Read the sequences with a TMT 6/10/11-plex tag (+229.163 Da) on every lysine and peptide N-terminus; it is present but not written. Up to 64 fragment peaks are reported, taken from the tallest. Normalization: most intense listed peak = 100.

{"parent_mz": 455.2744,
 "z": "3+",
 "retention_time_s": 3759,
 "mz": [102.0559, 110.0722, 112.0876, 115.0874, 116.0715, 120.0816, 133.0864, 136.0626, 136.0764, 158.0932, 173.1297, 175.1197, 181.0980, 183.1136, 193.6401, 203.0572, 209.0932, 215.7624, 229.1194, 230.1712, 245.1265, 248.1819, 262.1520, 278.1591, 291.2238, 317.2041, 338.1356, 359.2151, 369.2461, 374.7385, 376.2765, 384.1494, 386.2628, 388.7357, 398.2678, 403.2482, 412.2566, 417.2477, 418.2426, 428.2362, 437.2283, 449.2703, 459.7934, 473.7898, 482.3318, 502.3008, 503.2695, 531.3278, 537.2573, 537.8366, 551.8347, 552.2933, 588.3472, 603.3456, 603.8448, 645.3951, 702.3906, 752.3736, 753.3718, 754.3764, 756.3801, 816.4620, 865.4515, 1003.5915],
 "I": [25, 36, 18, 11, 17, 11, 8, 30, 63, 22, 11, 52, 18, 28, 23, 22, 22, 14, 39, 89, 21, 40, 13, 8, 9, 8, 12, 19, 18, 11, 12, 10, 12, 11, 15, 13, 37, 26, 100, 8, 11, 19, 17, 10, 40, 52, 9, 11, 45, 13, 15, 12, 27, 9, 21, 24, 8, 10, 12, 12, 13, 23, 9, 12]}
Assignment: RIYNGIGVSR - 99%
Modifications: only the fixed ones; Monoisotopic mass: 1362.7935 Da; Precursor mass error: +5.8 ppm; Bond coverage: 9 of 9; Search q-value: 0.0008; Source protein: Discoidin, CUB and LCCL domain-containing protein 2 (DCBLD2, Q96PD2); Position in protein: 132-141; Organism: Homo sapiens; Precursor neutral mass: 1362.801 Da; Stretches of unproven order: none
Fragment matches: immonium R-NH3 (112.0876), immonium Y (136.0764), y1-NH3 (158.0932), y1 (175.1197), b1^2+ (193.6401), intact tag (230.1712), y2-NH3 (245.1265), y2 (262.1520), b4^2+ (388.7357), b5^2+ (417.2477), y4 (418.2426), precursor-H2O^3+ (449.2703), b6^2+ (473.7898), b2-NH3 (482.3318), b7^2+ (502.3008), y5 (531.3278), b8^2+ (551.8347), y6 (588.3472), b3-NH3 (645.3951), y7 (702.3906), b5-NH3 (816.4620), y8 (865.4515), b7 (1003.5915)

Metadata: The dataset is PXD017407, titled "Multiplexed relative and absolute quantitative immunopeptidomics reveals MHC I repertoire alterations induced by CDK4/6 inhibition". Source organism: Homo sapiens. Conditions of this sample: strain: SK-MEL-28; material: cultured cells; extract: MHC class I immunoprecipitated peptides. The proteins were cleaved with trypsin. Mass spectrometer: Q Exactive HF. Fragmentation method: HCD.